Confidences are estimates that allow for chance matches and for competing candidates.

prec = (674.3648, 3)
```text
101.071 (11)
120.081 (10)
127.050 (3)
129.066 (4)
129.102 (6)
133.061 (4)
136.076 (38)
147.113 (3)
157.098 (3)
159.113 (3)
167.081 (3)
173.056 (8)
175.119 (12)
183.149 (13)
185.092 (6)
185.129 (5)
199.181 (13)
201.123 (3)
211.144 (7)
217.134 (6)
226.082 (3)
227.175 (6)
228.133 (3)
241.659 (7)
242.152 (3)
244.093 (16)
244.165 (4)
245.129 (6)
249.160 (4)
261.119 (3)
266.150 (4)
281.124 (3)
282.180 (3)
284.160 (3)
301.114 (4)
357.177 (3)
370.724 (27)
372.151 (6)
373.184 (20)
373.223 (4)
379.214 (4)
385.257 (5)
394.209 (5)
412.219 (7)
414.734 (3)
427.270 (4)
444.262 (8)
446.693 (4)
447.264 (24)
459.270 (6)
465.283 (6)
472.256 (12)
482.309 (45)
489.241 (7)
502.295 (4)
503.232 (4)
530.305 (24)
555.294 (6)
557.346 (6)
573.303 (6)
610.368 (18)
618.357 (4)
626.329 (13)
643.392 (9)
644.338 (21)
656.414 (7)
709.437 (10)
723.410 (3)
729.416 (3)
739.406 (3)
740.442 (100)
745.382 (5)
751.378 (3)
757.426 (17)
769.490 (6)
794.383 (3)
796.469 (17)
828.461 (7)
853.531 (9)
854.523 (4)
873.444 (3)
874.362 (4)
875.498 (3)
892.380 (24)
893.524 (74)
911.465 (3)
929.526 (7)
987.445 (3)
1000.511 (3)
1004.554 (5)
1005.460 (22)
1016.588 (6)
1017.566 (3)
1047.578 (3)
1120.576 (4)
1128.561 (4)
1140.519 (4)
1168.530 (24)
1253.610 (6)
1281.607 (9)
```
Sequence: PFQVTALAGDQPSVQPPLR
Certainty: 0.99
PTMs: none
Monoisotopic mass: 2020.0742 Da
Precursor error: -0.8 ppm
Matched intensity: 43%
Bond coverage: 15 of 18
Species: Homo sapiens
Precursor neutral mass: 2020.073 Da
Residues whose order the peaks leave open: P1-F2, G9-D10, P17-L18
Peak identities: 893.524 y8 | 482.309 y4 | 447.264 y8^2+ | 644.338 b6 | 373.184 b3 | 610.368 y5 | 796.469 y7 | 757.426 b7 | 244.093 int AGD | 626.329 b6-H2O | 175.119 y1 | 472.256 b4 | 101.071 imm. Q | 120.081 imm. F | 709.437 y6 | 444.262 a4 | 241.659 y4^2+ | 828.461 b8 | 412.219 int QPSV | 245.129 b2 | 217.134 a2 | 573.303 b5 | 465.283 y4-NH3 | 372.151 int AGDQ | 555.294 b5-H2O | 1004.554 y9-NH3 | 385.257 y3 | 1128.561 b11 | 301.114 int GDQ | 266.150 int PSV-H2O | 357.177 int LAGD | 284.160 int PSV | 1000.511 b10 | 242.152 int LAG

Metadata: The sample is from Homo sapiens. Experimental condition: material: cell line; strain: IOSE7675. The fragments were produced by HCD.